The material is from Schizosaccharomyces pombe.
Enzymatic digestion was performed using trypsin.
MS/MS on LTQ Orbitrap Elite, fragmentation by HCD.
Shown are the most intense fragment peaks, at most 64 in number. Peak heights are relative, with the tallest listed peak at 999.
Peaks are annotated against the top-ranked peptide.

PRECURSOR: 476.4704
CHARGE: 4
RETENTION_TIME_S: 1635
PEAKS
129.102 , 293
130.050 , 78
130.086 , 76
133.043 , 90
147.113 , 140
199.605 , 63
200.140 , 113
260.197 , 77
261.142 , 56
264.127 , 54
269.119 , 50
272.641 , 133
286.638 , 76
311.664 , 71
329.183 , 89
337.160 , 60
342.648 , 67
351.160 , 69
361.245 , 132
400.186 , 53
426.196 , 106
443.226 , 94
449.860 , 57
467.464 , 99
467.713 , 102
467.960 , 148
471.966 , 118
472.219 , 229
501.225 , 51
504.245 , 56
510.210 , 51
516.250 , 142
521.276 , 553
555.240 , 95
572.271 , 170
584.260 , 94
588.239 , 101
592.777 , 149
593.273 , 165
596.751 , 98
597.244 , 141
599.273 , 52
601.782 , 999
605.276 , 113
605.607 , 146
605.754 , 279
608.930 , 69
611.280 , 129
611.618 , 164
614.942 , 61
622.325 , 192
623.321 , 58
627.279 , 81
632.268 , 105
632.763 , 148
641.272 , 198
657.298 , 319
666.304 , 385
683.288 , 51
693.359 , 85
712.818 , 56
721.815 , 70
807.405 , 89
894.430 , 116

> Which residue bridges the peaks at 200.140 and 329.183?
The step is 129.043; glutamate (E) has residue mass 129.043 and matches it.

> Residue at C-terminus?
K (lysine).

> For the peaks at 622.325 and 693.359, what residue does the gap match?
The step is 71.034; alanine (A) has residue mass 71.037 and matches it.

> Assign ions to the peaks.
147.113: y1; 260.197: y2; 361.245: y3; 521.276: y4; 261.142: y4^2; 622.325: y5; 311.664: y5^2; 693.359: y6; 807.405: y7; 894.430: y8; 516.250: y9^2; 601.782: y11^2; 666.304: y12^2; 611.280: y16^3; 200.140: b2; 329.183: b3; 443.226: b4; 572.271: b5; 286.638: b5^2; 351.160: b6^2; 605.754: b11^2; 641.272: b12^2; 129.102: y1-18; 130.086: y1-17; 504.245: y4-17; 592.777: y11-18^2; 593.273: y11-17^2; 657.298: y12-18^2; 721.815: y13-18^2; 426.196: b4-17; 555.240: b5-17; 342.648: b6-17^2; 596.751: b11-18^2; 597.244: b11-17^2; 632.268: b12-18^2; 632.763: b12-17^2; 471.966: p-18^4; 472.219: p-17^4; 133.043: Imm-C(cam); 611.618: y16^3 M+1

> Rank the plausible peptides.
AKENEEGNHSNATC[Carbamidomethyl]TIK
Certainty: 0.99

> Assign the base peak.
m/z 601.782: y11^2, the last 11 residues (GNHSNATCTIK), charge 2+.

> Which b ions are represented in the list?
b2, b3, b4, b5, b6, b11 and b12.

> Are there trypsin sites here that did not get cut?
Yes, 1: after K2.

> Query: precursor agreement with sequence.
m/z calculated: 476.4707. Resulting error: -0.7 ppm.